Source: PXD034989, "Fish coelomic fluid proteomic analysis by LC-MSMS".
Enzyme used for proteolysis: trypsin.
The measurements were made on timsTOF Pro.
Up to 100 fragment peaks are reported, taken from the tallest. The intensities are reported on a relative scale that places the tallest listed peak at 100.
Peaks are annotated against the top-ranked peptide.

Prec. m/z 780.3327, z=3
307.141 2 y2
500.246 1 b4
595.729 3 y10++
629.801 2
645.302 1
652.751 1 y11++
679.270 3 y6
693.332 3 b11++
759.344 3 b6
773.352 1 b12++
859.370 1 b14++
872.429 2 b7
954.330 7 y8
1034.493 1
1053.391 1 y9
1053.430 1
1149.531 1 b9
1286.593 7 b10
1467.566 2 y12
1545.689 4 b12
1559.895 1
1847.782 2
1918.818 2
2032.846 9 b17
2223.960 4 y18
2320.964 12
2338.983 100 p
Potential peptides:
  DRIDC[+57.0215]VLYNHVC[+57.0215]DGEADC[+57.0215]K | about even
  DRIDC[+57.0215]VIYNHVC[+57.0215]DGEADC[+57.0215]K | about even
The sequence fits with Ile and with Leu.